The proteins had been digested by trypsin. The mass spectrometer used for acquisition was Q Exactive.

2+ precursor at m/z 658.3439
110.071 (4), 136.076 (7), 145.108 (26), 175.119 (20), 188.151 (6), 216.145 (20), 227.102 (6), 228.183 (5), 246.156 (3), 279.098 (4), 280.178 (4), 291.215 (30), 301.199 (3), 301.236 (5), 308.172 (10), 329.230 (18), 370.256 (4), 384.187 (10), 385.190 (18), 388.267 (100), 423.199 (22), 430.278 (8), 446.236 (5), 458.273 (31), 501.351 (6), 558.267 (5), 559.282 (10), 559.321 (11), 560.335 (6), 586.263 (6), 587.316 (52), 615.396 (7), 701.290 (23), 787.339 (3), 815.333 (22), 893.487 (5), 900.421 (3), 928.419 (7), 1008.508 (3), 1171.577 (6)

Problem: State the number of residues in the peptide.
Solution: A total of 8 residues.

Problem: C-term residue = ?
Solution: Lysine (K).

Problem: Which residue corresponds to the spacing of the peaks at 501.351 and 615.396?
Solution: Between the peaks lies a gap of 114.045, matching asparagine (N), for which the residue mass is 114.043.

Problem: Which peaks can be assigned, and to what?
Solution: 291.22 -> y1 +K[iTRAQ4plex]; 388.27 -> y2 +P; 501.35 -> y3 +L; 615.40 -> y4 +N; 893.49 -> y6 +YD; 1008.51 -> y7 +D; 308.17 -> b1 +[iTRAQ4plex]-Y; 423.20 -> b2 +D; 586.26 -> b3 +Y; 701.29 -> b4 +D; 815.33 -> b5 +N; 928.42 -> b6 +L; 370.26 -> y2-H2O; 280.18 -> a1; 558.27 -> a3; 787.34 -> a5; 900.42 -> a6; 279.10 -> internal DY; 136.08 -> imm(Y); 145.11 -> cleaved tag

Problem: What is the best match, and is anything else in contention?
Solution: [iTRAQ4plex]-YDYDNLPK[iTRAQ4plex]
Chance of being right: 99%

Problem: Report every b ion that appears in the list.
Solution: b1, b2, b3, b4, b5 and b6.